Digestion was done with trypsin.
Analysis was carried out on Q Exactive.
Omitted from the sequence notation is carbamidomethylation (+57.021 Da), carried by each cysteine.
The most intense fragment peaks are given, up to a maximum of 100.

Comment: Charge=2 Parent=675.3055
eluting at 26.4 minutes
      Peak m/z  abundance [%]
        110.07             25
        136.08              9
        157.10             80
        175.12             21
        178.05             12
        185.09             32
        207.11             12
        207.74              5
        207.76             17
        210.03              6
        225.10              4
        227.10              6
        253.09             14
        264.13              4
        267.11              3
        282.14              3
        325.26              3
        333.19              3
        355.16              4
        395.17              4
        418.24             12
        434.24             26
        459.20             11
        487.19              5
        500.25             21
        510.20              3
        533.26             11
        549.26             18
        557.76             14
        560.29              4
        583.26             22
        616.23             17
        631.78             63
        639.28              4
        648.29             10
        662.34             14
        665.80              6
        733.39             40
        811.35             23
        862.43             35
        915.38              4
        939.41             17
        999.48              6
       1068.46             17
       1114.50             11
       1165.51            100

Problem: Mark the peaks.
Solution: y1 at 175.12; y4 at 418.24; y5 at 533.26; y6 at 648.29; y7 at 811.35; y8 at 939.41; y9 at 1068.46; y10 at 1165.51; y10^2 at 583.26; y11^2 at 631.78; b2 at 185.09; b3 at 282.14; b3-H2O at 264.13; a2 at 157.10; int(PE) at 227.10; int(PEQ) at 355.16; immonium Y at 136.08

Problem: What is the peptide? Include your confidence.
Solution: SPPEQYDDATAR (0.99)
Probable co-eluting peptide: AYDHEAIDTSAR, 2+, precursor 674.81. Ions: y3 at 333.19; y4 at 434.24; b4 at 487.19; y5 at 549.26; b5 at 616.23; y7 at 733.39; y8 at 862.43; b8 at 915.38; y9 at 999.48